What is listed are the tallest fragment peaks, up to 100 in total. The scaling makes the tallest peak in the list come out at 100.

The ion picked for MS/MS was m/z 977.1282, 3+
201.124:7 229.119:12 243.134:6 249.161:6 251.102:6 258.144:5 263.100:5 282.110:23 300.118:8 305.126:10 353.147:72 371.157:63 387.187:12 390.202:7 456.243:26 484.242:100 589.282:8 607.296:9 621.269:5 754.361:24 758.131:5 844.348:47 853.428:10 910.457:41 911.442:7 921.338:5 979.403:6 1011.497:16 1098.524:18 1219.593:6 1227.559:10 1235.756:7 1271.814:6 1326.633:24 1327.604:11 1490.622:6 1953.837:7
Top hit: DPSAIPWSETGADYIVESTGVFTTT[+27.9949]EK - low; else DPSAIPWSETGADYIVESTGVFT[+27.9949]TTEK - very low; else DPSAIPWSETGADYIVESTGVFTT[+27.9949]TEK - very low
Source protein: Glyceraldehyde-3-phosphate dehydrogenase (GPD, Q8WZN0)
Measured neutral mass: 2928.363 Da
Fragment matches (first sequence):
- 201.124: VE-CO internal
- 229.119: VE internal
- 258.144: y2-H2O
- 282.110: b3-H2O
- 300.118: b3
- 353.147: b4-H2O
- 371.157: b4
- 387.187: y3-H2O
- 456.243: a5
- 484.242: b5
- 589.282: y5-H2O
- 607.296: y5
- 754.361: y6
- 853.428: y7
- 910.457: y8
- 1011.497: y9
- 1098.524: y10
- 1227.559: y11
- 1326.633: y12
- 1327.604: b13
- 1490.622: b14

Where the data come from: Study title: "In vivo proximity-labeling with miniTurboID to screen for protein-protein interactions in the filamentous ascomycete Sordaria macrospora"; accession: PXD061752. Organism(s): Sordaria macrospora. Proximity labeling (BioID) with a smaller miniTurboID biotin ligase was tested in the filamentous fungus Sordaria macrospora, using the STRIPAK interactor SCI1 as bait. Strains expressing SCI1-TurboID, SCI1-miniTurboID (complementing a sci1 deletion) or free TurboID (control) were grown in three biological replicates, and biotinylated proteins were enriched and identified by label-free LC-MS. Experimental condition: material: mycelium, biotin affinity-enriched proteins; medium: Biomalt maize medium. Enzyme used for proteolysis: trypsin. The instrument in this experiment was Q Exactive HF. These are deconvoluted peaks, so an ion of higher charge, the precursor included, can appear at its 1+ m/z.